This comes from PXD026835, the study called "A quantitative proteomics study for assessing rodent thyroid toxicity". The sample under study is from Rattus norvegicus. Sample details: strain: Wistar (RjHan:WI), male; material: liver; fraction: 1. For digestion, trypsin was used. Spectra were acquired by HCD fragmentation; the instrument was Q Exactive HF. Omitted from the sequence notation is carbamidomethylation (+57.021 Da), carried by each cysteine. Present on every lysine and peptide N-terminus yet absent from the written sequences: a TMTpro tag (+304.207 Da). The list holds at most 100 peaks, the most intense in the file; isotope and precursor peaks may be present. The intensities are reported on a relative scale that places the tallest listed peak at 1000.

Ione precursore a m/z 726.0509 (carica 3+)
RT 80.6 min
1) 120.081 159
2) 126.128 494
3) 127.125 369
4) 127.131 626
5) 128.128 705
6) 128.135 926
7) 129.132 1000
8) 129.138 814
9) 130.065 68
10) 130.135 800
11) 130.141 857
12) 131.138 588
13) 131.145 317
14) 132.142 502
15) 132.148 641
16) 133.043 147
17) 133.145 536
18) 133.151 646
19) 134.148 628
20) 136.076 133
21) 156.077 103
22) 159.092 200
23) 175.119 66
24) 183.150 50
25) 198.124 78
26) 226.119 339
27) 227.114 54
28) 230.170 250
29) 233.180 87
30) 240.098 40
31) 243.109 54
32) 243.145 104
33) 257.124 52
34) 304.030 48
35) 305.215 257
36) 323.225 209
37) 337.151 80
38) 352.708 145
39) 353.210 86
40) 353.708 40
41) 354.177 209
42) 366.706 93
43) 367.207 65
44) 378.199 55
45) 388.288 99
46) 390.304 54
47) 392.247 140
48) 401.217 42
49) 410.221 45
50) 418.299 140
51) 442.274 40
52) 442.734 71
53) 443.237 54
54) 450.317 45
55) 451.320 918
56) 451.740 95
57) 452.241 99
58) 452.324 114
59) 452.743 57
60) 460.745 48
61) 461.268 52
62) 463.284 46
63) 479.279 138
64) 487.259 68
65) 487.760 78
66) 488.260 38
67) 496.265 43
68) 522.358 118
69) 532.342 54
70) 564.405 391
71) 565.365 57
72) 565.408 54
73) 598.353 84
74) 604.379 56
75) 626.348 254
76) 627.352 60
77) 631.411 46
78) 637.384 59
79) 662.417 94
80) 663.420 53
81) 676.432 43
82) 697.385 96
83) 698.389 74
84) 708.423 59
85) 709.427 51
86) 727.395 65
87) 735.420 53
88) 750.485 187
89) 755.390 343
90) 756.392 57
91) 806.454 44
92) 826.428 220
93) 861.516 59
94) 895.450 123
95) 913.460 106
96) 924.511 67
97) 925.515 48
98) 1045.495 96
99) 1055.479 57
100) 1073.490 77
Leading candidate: SSFEASCPQQWIK
Match confidence: very strong, 99%
Mods: only the fixed ones
Mass error: +1.3 ppm
Intensity explained: 77%
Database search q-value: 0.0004
Source protein: Cytochrome c oxidase assembly factor 6 (Coa6, A0ABK0LE58)
Protein positions: 201-213
Organism: Rattus norvegicus
Order taken from the database: P8-Q10
Marked peaks:
- 120.081: imm. F
- 126.128: reporter ion
- 127.125: reporter ion
- 127.131: reporter ion
- 128.128: reporter ion
- 128.135: reporter ion
- 129.132: reporter ion
- 129.138: reporter ion
- 130.135: reporter ion
- 130.141: reporter ion
- 131.138: reporter ion
- 131.145: reporter ion
- 132.142: reporter ion
- 132.148: reporter ion
- 133.043: imm. C(cam)
- 133.145: reporter ion
- 133.151: reporter ion
- 134.148: reporter ion
- 159.092: imm. W
- 305.215: whole tag
- 354.177: int PQQ
- 392.247: b1+
- 451.320: y1+
- 452.324: y1+ M+1
- 461.268: b2-H2O+
- 479.279: b2+
- 564.405: y2+
- 565.408: y2+ M+1
- 598.353: a3+
- 626.348: b3+
- 627.352: b3+ M+1
- 727.395: a4+
- 750.485: y3+
- 755.390: b4+
- 756.392: b4+ M+1
- 826.428: b5+
- 861.516: y4-NH3+
- 895.450: b6-H2O+
- 913.460: b6+
- 1045.495: a7+
- 1055.479: b7-H2O+
- 1073.490: b7+